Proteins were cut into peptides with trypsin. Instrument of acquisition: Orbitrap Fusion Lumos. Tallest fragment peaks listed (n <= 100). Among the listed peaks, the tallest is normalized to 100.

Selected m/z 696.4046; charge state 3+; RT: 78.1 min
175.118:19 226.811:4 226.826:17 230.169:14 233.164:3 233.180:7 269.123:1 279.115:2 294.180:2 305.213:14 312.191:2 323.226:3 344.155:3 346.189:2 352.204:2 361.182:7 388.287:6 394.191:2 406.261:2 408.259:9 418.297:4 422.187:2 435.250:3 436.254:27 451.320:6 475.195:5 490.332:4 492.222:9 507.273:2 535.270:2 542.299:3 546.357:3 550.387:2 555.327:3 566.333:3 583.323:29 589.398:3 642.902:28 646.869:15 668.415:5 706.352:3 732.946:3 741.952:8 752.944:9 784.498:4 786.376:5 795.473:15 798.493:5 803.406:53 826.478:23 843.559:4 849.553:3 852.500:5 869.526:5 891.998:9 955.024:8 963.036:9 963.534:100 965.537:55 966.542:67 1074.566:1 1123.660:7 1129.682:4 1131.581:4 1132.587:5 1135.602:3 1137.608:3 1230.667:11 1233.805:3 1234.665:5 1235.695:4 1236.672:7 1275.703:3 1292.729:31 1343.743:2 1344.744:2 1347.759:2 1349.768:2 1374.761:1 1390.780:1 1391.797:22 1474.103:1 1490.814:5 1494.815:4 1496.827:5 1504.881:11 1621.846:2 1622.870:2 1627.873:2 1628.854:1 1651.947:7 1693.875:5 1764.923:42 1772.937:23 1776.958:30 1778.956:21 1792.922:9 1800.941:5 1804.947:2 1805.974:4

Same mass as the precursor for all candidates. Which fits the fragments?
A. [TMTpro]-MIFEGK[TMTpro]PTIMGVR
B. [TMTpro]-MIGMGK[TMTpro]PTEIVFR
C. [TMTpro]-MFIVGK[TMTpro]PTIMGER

C, peptide [TMTpro]-MFIVGK[TMTpro]PTIMGER. Matches (b and y ions) = 5 for A, 4 for B and 19 for C.

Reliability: almost certain
Peak assignments: {"y7": 803.41, "y9": 1292.73, "b2": 583.32, "b6²⁺": 642.90, "b1": 436.25, "y12²⁺": 826.48, "y10": 1391.80, "y1": 175.12, "y9²⁺": 646.87, "b4": 795.47, "cleaved tag": 305.21, "y11": 1504.88, "y11²⁺": 752.94, "a1": 408.26, "y4": 492.22, "b8²⁺": 741.95, "y12": 1651.95, "y3": 361.18, "b9²⁺": 798.49, "y7-NH3": 786.38, "y4-NH3": 475.20, "a3": 668.42, "b5": 852.50, "a2": 555.33, "y6": 706.35, "y9-NH3": 1275.70, "y3-NH3": 344.16, "int. VGK[TMTpro]": 589.40, "b8-H2O²⁺": 732.95, "int. PTI-H2O": 294.18, "int. PTI": 312.19, "y10-NH3": 1374.76}